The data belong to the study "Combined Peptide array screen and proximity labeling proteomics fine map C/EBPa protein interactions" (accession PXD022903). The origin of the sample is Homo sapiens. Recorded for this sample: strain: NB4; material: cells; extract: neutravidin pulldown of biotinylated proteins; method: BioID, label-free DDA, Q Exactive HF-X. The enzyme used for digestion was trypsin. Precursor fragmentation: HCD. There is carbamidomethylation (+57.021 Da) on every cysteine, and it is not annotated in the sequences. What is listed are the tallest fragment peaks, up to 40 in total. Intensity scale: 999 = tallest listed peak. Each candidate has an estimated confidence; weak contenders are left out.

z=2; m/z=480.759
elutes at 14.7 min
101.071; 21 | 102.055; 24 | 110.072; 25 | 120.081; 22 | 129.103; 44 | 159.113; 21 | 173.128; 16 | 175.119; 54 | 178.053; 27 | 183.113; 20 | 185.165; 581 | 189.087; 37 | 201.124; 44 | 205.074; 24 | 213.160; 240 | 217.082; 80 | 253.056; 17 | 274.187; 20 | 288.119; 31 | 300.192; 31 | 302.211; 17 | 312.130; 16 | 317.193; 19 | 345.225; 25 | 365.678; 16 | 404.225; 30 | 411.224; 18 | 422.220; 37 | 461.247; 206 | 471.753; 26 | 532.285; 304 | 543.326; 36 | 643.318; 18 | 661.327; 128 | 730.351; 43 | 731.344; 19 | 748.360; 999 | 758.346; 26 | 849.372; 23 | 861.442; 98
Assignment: VLSEAGSAAR
Confidence in the match: confident
Formula: C39H69N13O15 | Calculated mass: 959.5036 Da | Explained intensity: 89% | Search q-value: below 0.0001 | From protein: Zinc finger protein Rlf (RLF, Q13129) | Species: Homo sapiens | Observed mass: 959.503 Da | Order not fixed by the main ion series: none
Fragment annotation:
101.071; 21 n/a | 102.055; 24 imm. E | 110.072; 25 n/a | 120.081; 22 n/a | 129.103; 44 n/a | 159.113; 21 n/a | 173.128; 16 internal-LS-28 | 175.119; 54 y1 | 178.053; 27 n/a | 183.113; 20 internal-LS-18 | 185.165; 581 a2 | 189.087; 37 internal-SE-28 | 201.124; 44 internal-LS | 205.074; 24 n/a | 213.160; 240 b2 | 217.082; 80 internal-SE | 253.056; 17 n/a | 274.187; 20 n/a | 288.119; 31 internal-SEA | 300.192; 31 b3 | 302.211; 17 n/a | 312.130; 16 n/a | 317.193; 19 y3 | 345.225; 25 n/a | 365.678; 16 y8-18^2 | 404.225; 30 y4 | 411.224; 18 b4-18 | 422.220; 37 y9-18^2 | 461.247; 206 y5 | 471.753; 26 p-18^2 | 532.285; 304 y6 | 543.326; 36 n/a | 643.318; 18 y7-18 | 661.327; 128 y7 | 730.351; 43 y8-18 | 731.344; 19 n/a | 748.360; 999 y8 | 758.346; 26 n/a | 849.372; 23 n/a | 861.442; 98 y9